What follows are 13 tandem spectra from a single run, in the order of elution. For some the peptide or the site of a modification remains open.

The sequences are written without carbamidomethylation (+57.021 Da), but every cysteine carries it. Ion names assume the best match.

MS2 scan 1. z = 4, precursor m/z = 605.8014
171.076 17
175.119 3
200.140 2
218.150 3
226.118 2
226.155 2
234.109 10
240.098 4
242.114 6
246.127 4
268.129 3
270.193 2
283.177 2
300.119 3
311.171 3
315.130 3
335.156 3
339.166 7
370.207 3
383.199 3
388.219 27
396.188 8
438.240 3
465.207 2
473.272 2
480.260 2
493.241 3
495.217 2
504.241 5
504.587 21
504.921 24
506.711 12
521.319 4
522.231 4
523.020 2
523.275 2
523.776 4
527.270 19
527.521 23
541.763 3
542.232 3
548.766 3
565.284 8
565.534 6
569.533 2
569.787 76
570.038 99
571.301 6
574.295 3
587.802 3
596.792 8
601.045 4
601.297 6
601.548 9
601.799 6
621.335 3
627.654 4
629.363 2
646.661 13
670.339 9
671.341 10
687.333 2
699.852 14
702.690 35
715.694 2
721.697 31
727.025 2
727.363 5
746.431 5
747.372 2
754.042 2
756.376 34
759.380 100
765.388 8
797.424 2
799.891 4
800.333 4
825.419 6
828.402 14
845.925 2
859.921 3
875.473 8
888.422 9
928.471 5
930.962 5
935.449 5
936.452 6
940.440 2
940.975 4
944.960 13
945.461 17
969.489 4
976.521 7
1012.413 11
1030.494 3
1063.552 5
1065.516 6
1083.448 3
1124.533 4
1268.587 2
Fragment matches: int P[Oxidation]G = 171.076 | y2-H2O = 200.140 | y2 = 218.150 | int GPA = 226.118 | int PK = 226.155 | b3-H2O = 240.098 | int P[Oxidation]GA = 242.114 | int P[Oxidation]GP = 268.129 | int GPK = 283.177 | int P[Oxidation]GE = 300.119 | b4 = 315.130 | int P[Oxidation]GPA = 339.166 | y4-H2O = 370.207 | b9++ = 383.199 | y4 = 388.219 | int P[Oxidation]GPAG = 396.188 | b6-H2O = 465.207 | int P[Oxidation]GPAGP = 493.241 | y16+++ = 504.587 | y16+++ iso1 = 504.921 | b7-H2O = 522.231 | y25++++ = 569.787 | y25++++ iso1 = 570.038 | y12++ = 571.301 | p-H2O++++ = 601.297 | p-NH3++++ = 601.548 | p-NH3++++ iso1 = 601.799 | y20+++ = 627.654 | y7 = 629.363 | y21+++ = 646.661 | y22+++ = 670.339 | y14++ = 671.341 | y15++ = 699.852 | y23+++ = 702.690 | y24+++ = 721.697 | b9-H2O = 747.372 | y16++ = 756.376 | y25+++ = 759.380 | b9 = 765.388 | y17++ = 799.891 | y18++ = 828.402 | y10 = 928.471 | y20++ = 940.975 | y21++ = 969.489
Possible identities:
- GSP[Oxidation]GPAGPKGSP[Oxidation]GEAGRP[Oxidation]GEAGLP[Oxidation]GAK, 75%

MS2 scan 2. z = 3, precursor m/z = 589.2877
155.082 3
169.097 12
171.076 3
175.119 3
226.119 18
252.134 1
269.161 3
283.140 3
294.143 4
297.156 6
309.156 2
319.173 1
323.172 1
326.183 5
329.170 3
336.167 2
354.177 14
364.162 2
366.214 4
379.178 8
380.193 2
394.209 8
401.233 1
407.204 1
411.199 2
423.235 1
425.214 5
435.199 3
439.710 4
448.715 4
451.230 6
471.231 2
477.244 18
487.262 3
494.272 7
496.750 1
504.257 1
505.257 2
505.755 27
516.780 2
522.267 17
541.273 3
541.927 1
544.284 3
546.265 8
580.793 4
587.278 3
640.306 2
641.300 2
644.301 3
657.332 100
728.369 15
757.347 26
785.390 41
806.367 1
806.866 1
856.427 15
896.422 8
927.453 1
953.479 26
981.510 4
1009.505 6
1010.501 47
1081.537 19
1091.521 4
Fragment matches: y1 = 175.119 | y5++ = 294.143 | y7++ = 379.178 | b9-H2O++ = 411.199 | b10-H2O++ = 439.710 | b10++ = 448.715 | b5 = 471.231 | b11++ = 505.257 | y5 = 587.278 | b7 = 641.300 | y6 = 644.301 | y7 = 757.347 | b10 = 896.422 | y9 = 927.453 | a11 = 981.510 | b11 = 1009.505
Possible identities:
- GARGEP[Oxidation]GPTGLP[Oxidation]GP[Oxidation]P[Oxidation]GER, 40%

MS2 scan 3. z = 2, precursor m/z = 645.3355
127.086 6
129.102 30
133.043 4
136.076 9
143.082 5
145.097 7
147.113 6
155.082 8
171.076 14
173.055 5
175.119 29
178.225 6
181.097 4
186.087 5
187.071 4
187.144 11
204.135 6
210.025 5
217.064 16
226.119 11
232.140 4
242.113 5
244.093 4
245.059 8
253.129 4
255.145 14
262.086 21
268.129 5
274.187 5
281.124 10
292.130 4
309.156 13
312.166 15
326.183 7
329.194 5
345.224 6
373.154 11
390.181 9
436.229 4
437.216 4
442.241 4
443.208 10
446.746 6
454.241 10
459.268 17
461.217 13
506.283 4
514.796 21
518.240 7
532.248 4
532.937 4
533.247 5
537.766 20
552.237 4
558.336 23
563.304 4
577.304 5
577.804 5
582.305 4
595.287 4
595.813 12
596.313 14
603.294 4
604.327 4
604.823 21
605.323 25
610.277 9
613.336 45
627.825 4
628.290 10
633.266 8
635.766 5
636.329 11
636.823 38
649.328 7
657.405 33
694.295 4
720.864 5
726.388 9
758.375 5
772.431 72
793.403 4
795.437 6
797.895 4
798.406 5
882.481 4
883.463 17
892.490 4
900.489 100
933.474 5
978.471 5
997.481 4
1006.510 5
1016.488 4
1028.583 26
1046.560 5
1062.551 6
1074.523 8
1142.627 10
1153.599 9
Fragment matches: y1 = 175.119 | int NA = 186.087 | int QD = 244.093 | b2-NH3 = 245.059 | b2 = 262.086 | y2 = 274.187 | b3-CH4SO = 326.183 | y3 = 345.224 | b3-NH3 = 373.154 | b3 = 390.181 | y4-NH3 = 442.241 | b4-CH4SO = 454.241 | y4 = 459.268 | y9-NH3++ = 506.283 | y9++ = 514.796 | b4 = 518.240 | y5 = 558.336 | y10-NH3++ = 563.304 | p-CH4SO++ = 613.336 | b5 = 633.266 | p-H2O++ = 636.329 | p-NH3++ = 636.823 | y6 = 657.405 | y7 = 772.431 | y8-H2O = 882.481 | y8-NH3 = 883.463 | y8 = 900.489 | b9 = 1016.488 | y9 = 1028.583 | y10 = 1142.627
Possible identities:
- M[Oxidation]NKQDVVNAVR, 99%
Bonds covered: 10 of 10
Order taken from the database: none

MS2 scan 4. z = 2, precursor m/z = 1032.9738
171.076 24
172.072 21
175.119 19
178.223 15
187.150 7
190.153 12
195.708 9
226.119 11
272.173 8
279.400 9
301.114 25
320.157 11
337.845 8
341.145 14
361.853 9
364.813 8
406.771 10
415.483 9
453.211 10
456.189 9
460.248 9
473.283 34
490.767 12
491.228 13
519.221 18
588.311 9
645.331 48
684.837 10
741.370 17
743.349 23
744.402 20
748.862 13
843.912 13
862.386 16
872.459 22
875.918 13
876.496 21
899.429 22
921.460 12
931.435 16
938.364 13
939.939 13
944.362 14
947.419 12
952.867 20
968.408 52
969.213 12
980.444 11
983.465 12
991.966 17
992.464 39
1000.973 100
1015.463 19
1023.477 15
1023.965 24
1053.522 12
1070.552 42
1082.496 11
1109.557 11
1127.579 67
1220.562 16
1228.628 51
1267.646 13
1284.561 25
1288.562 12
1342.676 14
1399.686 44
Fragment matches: y4 = 473.283 | a5 = 491.228 | b5 = 519.221 | y5 = 588.311 | y6 = 645.331 | y7 = 744.402 | y18-CH4SO++ = 843.912 | y9 = 872.459 | y18++ = 875.918 | y19-NH3++ = 931.435 | b9 = 938.364 | y19++ = 939.939 | p-CH4SO++ = 1000.973 | p-H2O++ = 1023.965 | y11-NH3 = 1053.522 | y11 = 1070.552 | y12-H2O = 1109.557 | y12 = 1127.579 | y13 = 1228.628 | y14 = 1342.676 | y15 = 1399.686
Possible identities:
- GEQGFM[Oxidation]GNTGPTGAVGDRGP[Oxidation]K, 70%

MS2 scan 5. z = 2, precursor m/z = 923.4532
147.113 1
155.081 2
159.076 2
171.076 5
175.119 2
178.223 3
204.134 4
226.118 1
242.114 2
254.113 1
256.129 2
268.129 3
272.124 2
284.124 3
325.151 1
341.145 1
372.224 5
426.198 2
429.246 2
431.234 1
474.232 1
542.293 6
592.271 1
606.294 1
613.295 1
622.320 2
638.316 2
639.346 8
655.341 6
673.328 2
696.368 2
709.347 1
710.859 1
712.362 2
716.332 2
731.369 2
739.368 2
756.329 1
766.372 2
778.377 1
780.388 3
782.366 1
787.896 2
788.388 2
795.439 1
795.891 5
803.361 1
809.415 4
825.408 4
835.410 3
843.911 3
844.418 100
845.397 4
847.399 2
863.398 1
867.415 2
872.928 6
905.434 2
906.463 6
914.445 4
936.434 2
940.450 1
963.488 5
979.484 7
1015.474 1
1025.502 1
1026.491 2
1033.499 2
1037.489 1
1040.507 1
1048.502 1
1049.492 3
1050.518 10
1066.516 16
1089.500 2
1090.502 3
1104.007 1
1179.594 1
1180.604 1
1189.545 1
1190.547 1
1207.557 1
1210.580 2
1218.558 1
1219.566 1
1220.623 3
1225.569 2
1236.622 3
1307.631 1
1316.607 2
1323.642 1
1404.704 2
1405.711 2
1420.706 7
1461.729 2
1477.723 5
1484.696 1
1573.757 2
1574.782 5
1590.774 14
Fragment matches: y1 = 147.113 | int GP = 155.081 | b2 = 159.076 | int P[Oxidation]G = 171.076 | y2 = 204.134 | int GPA = 226.118 | int GPS = 242.114 | b3 = 256.129 | int GPP[Oxidation] = 268.129 | int GP[Oxidation]P[Oxidation] = 284.124 | int GPP[Oxidation]G = 325.151 | int GP[Oxidation]P[Oxidation]G = 341.145 | y4 = 372.224 | b5 = 426.198 | y5 = 429.246 | y6 = 542.293 | b7-H2O = 592.271 | y7-NH3 = 622.320 | y7 = 639.346 | y8 = 696.368 | y16++ = 710.859 | y17++ = 739.368 | b9 = 780.388 | y18++ = 795.891 | y9 = 809.415 | y19-H2O++ = 835.410 | y19++ = 844.418 | b10 = 867.415 | y20++ = 872.928 | y10-NH3 = 905.434 | p-H2O++ = 914.445 | y11 = 979.484 | b12 = 1037.489 | y12-H2O = 1048.502 | y12-NH3 = 1049.492 | y12 = 1066.516 | y13 = 1179.594 | y13 iso1 = 1180.604 | b14-H2O = 1189.545 | b14-H2O iso1 = 1190.547 | b14 = 1207.557 | y14 = 1236.622 | y15 = 1323.642 | y16 = 1420.706 | y17 = 1477.723 | y18-NH3 = 1573.757 | y18 = 1590.774
Possible identities:
- TGPP[Oxidation]GPSGISGP[Oxidation]P[Oxidation]GPP[Oxidation]GPAGK, 70%

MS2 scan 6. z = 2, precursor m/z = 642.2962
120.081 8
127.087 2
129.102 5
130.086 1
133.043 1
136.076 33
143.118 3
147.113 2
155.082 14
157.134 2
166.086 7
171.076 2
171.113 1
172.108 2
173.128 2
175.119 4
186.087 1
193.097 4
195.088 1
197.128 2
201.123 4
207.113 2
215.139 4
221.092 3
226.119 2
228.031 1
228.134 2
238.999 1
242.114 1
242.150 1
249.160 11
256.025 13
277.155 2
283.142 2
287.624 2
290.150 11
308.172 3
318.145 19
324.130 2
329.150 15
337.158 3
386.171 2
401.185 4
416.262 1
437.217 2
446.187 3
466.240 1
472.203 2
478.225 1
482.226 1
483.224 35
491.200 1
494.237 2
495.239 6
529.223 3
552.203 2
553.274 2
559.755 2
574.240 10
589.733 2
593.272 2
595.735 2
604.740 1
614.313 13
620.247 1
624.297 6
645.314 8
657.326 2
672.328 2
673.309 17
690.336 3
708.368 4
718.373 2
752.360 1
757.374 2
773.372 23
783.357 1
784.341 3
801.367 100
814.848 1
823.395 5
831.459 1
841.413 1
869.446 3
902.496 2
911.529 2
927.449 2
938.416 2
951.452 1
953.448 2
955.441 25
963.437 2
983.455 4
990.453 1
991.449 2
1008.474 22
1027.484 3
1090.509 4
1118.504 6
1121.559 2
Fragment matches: immonium F = 120.081 | int PG-CO = 127.087 | immonium C(cam) = 133.043 | immonium Y = 136.076 | int PG = 155.082 | y1 = 166.086 | int GY-CO = 193.097 | int GY = 221.092 | int QP = 226.119 | int QV = 228.134 | int QPG = 283.142 | int PGY = 318.145 | y2 = 329.150 | b5++ = 337.158 | y3 = 386.171 | b6++ = 401.185 | b3 = 446.187 | b8++ = 478.225 | y4 = 483.224 | b9++ = 559.755 | b4 = 574.240 | a5 = 645.314 | b5 = 673.309 | a6 = 773.372 | b6-H2O = 783.357 | b6-NH3 = 784.341 | b6 = 801.367 | a8 = 927.449 | b8-NH3 = 938.416 | b8 = 955.441 | a9 = 1090.509 | b9 = 1118.504
Possible identities:
- RCEQVQPGYF, 99%
Bonds covered: 7 of 9
Order taken from the database: R1-E3

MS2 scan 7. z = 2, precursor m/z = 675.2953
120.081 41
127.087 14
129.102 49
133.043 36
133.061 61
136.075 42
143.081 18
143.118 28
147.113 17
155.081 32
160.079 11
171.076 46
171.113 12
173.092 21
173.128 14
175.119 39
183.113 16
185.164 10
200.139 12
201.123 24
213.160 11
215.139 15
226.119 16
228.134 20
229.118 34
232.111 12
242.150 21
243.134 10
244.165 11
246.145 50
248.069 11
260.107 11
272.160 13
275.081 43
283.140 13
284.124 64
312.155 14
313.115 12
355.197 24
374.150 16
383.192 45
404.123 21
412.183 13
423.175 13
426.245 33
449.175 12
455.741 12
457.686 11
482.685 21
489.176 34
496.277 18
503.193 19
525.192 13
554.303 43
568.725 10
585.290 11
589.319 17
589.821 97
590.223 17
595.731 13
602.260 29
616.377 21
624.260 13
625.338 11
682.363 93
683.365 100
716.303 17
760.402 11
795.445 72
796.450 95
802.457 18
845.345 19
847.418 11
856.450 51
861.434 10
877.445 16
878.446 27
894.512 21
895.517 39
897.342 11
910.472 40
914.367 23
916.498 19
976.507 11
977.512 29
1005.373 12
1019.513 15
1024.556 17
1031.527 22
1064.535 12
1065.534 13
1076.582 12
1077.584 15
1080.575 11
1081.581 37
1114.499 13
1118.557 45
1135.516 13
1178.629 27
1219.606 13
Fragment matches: immonium C(cam) = 133.043 | y1 = 133.061 | y2-H2O = 228.134 | y2-NH3 = 229.118 | y2 = 246.145 | b2 = 275.081 | b3 = 374.150 | b4 = 489.176 | b5 = 602.260 | b6 = 716.303 | b7 = 845.345 | b8 = 1005.373
Possible identities:
- NCVDINECVLN, 90%
Bonds covered: 9 of 10
Order taken from the database: N1-C2

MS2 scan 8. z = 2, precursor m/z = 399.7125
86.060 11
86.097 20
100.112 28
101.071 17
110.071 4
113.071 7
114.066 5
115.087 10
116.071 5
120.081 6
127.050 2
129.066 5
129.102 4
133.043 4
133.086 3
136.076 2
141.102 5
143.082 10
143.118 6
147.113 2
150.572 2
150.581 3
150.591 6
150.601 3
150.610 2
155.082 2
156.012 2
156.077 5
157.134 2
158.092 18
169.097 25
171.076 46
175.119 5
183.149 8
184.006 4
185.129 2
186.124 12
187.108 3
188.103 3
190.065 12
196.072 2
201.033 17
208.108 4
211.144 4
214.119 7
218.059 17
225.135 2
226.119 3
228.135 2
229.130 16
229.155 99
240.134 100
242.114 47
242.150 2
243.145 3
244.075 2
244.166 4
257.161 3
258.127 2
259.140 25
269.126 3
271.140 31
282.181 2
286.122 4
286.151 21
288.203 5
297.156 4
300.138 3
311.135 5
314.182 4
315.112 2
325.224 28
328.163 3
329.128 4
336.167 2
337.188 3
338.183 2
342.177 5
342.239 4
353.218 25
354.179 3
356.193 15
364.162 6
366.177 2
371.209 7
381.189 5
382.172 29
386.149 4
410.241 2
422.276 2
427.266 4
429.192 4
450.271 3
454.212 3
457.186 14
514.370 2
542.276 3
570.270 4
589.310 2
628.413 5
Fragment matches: immonium L/I = 86.097 | immonium C(cam) = 133.043 | a2 = 190.065 | y2-H2O = 211.144 | b2 = 218.059 | y2 = 229.155 | b3 = 315.112 | y3 = 342.239 | b4 = 386.149 | a5 = 429.192 | b5 = 457.186 | a6 = 542.276 | b6 = 570.270
Possible identities:
- GCPAALPL, 95%
Bonds covered: 5 of 7
Order taken from the database: G1-C2, P7-L8

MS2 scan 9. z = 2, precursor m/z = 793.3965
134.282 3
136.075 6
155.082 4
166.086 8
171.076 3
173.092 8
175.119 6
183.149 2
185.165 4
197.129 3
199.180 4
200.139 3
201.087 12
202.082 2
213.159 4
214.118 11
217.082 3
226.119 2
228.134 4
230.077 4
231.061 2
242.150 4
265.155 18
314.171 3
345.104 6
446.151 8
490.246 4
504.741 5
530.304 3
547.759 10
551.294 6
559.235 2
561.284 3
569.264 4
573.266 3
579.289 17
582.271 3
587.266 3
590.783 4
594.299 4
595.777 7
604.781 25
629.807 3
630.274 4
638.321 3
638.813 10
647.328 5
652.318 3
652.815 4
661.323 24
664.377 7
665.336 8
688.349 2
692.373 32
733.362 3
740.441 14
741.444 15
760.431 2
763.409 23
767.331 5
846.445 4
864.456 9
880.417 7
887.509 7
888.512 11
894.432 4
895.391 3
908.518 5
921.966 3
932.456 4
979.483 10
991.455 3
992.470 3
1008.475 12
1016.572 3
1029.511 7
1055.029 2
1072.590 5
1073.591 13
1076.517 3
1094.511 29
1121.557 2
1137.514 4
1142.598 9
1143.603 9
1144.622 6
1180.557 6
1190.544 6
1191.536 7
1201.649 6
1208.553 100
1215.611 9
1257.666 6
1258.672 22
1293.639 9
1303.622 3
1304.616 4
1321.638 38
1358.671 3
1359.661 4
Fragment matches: y1 = 166.086 | a2 = 173.092 | int LV-CO = 185.165 | int NL-CO = 200.139 | b2 = 201.087 | int DN-CO = 202.082 | int LV = 213.159 | int TD = 217.082 | int NL = 228.134 | int DN = 230.077 | int DD = 231.061 | int LQ = 242.150 | y2 = 265.155 | b3 = 314.171 | int DDN = 345.104 | int TDDN = 446.151 | b9++ = 490.246 | b10++ = 547.759 | a5 = 551.294 | b5 = 579.289 | b11-H2O++ = 595.777 | b11++ = 604.781 | b12-H2O++ = 652.318 | b12-NH3++ = 652.815 | b12++ = 661.323 | a6 = 664.377 | b6 = 692.373 | b7 = 763.409 | b8-H2O = 846.445 | b8 = 864.456 | b9 = 979.483 | b10 = 1094.511 | a11 = 1180.557 | b11-H2O = 1190.544 | b11-NH3 = 1191.536 | b11 = 1208.553 | a12 = 1293.639 | b12-H2O = 1303.622 | b12-NH3 = 1304.616 | b12 = 1321.638
Possible identities:
- AELQHIATDDNLVF, 99%
Bonds covered: 11 of 13
Order taken from the database: A1-E2, Q4-H5

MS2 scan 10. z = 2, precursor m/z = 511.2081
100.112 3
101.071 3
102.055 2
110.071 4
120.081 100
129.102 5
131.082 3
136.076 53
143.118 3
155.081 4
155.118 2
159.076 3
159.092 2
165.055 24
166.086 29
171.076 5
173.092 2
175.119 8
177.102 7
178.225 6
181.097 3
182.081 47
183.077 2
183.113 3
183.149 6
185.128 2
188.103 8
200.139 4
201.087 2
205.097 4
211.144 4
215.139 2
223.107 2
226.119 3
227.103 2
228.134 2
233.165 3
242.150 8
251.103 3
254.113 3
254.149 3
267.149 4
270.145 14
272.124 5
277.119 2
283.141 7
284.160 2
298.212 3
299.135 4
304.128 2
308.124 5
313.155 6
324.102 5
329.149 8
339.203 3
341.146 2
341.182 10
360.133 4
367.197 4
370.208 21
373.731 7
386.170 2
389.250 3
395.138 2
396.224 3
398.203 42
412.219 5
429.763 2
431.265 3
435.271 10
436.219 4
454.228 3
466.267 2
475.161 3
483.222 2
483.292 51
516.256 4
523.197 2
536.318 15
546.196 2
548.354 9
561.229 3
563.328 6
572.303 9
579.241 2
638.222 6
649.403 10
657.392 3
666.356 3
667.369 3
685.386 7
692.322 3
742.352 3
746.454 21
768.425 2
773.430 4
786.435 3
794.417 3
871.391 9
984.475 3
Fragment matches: immonium Q = 101.071 | immonium F = 120.081 | immonium Y = 136.076 | y1 = 166.086 | y2 = 313.155 | b2 = 324.102 | int CAQ = 360.133 | int AQDA = 386.170 | b3 = 395.138 | int CAQD = 475.161 | b4 = 523.197 | b5 = 638.222
Possible identities:
- YCAQDAFF, 65%

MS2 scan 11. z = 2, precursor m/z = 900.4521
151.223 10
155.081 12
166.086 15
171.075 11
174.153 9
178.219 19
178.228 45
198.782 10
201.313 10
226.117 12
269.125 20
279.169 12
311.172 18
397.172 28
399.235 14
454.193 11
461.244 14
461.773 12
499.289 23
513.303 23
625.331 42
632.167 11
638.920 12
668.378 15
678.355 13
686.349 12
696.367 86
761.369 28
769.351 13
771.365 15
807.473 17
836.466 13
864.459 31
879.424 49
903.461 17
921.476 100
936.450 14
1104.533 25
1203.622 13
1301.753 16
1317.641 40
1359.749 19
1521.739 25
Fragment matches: int GP = 155.081 | y1 = 166.086 | int PAG = 226.117 | b2-NH3 = 269.125 | y2 = 279.169 | int PPSD = 397.172 | b3 = 399.235 | b9++ = 461.244 | b5 = 625.331 | b6-H2O = 678.355 | b6 = 696.367 | b15++ = 761.369 | a8 = 836.466 | b8 = 864.459 | y8 = 879.424 | b9-H2O = 903.461 | b9 = 921.476 | y9 = 936.450 | y11 = 1104.533 | b13 = 1317.641 | b15 = 1521.739
Possible identities:
- ERIPEAPAGPPSDFGLF, 99%
Bonds covered: 8 of 16
Order taken from the database: E1-I3, P4-E5, P7-A8, P10-D13, F14-G15

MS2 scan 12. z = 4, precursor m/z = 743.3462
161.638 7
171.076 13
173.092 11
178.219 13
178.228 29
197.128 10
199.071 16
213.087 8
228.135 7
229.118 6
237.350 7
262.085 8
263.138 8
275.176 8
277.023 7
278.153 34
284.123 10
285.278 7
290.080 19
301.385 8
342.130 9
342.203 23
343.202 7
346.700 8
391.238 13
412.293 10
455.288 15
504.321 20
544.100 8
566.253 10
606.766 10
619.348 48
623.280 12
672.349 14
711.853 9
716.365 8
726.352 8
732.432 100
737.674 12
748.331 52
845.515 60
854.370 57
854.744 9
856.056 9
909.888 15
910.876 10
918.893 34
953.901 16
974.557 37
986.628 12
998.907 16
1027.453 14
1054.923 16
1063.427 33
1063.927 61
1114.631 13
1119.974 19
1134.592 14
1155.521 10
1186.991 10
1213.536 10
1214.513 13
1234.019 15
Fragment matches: int P[Oxidation]G = 171.076 | int PD = 213.087 | int LD = 229.118 | int EC-CO = 262.085 | y2 = 278.153 | b3 = 284.123 | int EC = 290.080 | int PDE = 342.130 | int ILD = 342.203 | y3 = 391.238 | int ILDI = 455.288 | y4 = 504.321 | b6 = 566.253 | b13++ = 606.766 | y5 = 619.348 | b7 = 623.280 | y6 = 732.432 | b16++ = 748.331 | y7 = 845.515 | b18++ = 854.370 | b19-H2O++ = 909.888 | b19++ = 918.893 | y8 = 974.557 | b20++ = 998.907 | b11 = 1027.453 | b21-NH3++ = 1054.923 | b21++ = 1063.427 | b21++ iso1 = 1063.927 | b22++ = 1119.974 | y9 = 1134.592 | b12 = 1155.521 | b24++ = 1234.019
Possible identities:
- GPEGPQGPP[Oxidation]GHQGP[Oxidation]P[Oxidation]GPDECEILDIIMK, 55%
- GPEGPQGPP[Oxidation]GHQGPP[Oxidation]GP[Oxidation]DECEILDIIMK, 10%

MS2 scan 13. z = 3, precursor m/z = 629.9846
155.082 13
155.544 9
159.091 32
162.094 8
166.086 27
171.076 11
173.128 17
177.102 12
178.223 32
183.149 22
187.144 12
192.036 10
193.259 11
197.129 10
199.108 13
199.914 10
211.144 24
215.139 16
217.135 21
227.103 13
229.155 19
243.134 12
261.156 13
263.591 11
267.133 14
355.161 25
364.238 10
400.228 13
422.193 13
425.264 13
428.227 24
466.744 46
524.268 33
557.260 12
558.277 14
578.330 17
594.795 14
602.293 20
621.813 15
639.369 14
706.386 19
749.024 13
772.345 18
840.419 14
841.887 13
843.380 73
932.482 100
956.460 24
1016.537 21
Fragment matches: immonium W = 159.091 | y2 = 261.156 | int PEQ = 355.161 | b7++ = 422.193 | y8++ = 466.744 | y5 = 578.330 | y6 = 706.386 | b6 = 772.345 | b7 = 843.380 | y8 = 932.482 | b8 = 956.460
Possible identities:
- VHDSFWALPEQFLGNK, 90%
Bonds covered: 6 of 15
Order taken from the database: V1-W6, P9-E10, F12-G14, N15-K16

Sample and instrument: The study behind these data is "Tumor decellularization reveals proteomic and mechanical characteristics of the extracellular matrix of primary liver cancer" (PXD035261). Organism(s): Homo sapiens. The proteins underwent trypsin digestion. For these measurements the instrument was Orbitrap Fusion Lumos and fragmentation was done by HCD.